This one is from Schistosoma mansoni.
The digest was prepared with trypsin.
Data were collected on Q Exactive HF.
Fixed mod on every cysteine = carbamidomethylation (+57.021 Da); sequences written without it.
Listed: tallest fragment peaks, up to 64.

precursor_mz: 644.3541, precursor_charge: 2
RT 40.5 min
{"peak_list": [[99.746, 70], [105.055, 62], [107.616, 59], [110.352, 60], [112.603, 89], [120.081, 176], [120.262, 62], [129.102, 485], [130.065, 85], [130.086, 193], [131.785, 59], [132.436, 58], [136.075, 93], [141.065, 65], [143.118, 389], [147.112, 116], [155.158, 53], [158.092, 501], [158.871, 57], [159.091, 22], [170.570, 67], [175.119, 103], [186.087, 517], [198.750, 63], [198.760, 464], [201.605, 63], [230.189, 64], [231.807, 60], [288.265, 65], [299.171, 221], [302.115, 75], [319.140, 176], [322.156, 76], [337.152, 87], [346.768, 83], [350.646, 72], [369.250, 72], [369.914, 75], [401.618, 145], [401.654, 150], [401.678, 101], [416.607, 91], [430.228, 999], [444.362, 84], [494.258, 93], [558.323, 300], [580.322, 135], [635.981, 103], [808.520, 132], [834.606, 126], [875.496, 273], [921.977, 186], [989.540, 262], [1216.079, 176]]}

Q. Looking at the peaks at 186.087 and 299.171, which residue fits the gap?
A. The difference is 113.084, which corresponds to leucine or isoleucine (L/I), residue mass 113.084.

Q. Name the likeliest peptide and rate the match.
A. NALNGFLKPGEK, confident

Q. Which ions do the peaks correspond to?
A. 147.112 (y1) | 430.228 (y4) | 558.323 (y5) | 875.496 (y8) | 989.540 (y9) | 186.087 (b2) | 299.171 (b3) | 129.102 (y1-H2O) | 130.086 (y1-NH3) | 158.092 (a2) | 319.140 (int(NGF)) | 120.081 (immonium F)

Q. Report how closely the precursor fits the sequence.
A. We calculate m/z 644.3564, so the error is -3.6 ppm.

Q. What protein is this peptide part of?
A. Oligomycin sensitivity conferral protein (G4LWT1), residues 151 to 162.

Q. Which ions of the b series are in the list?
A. b2 and b3.